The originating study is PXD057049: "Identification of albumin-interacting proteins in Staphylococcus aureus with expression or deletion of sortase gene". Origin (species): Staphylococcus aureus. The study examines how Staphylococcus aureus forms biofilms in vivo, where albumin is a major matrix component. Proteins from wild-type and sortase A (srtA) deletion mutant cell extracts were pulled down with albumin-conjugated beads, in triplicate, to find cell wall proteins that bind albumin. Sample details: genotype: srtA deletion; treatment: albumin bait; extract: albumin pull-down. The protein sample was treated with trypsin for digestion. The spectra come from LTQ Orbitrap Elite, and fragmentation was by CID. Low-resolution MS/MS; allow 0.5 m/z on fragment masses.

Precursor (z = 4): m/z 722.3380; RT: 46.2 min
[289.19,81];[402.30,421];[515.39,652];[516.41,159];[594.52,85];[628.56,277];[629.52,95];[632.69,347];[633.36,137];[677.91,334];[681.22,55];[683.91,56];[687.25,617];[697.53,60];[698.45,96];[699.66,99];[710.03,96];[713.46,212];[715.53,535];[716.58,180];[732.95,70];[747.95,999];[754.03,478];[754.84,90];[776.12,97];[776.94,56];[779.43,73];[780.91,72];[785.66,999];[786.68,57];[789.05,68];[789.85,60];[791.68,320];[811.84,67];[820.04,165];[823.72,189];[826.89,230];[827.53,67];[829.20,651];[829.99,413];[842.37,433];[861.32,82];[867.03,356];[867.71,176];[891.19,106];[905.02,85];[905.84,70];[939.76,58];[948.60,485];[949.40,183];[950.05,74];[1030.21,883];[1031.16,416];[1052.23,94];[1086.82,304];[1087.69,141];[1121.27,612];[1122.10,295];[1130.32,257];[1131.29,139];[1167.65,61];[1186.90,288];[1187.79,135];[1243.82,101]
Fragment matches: y2 (289.19) | y3 (402.30) | y4 (515.39) | y4 13C (516.41) | b14³⁺ (594.52) | y5 (628.56) | y5 13C (629.52) | y15³⁺ or b15³⁺ (632.69) | b16³⁺ (687.25) | y6-H2O (697.53) | y6-NH3 or y17-H2O³⁺ (698.45) | y6 (715.53) | y6 13C (716.58) | b18³⁺ (754.03) | b12²⁺ or b6 (776.12) | b19³⁺ (791.68) | b20³⁺ (829.20) | b21³⁺ (867.03) | b14²⁺ (891.19) | b22³⁺ (905.02) | b16²⁺ (1030.21) | b17²⁺ (1086.82) | b18²⁺ (1130.32) | b19²⁺ (1186.90)
Proposed peptides:
#1 C[+57.0215]C[+57.0215]TKPESERMPC[+71.0371]TEDYLSLILNR (60%)
Observed mass: 2885.323 Da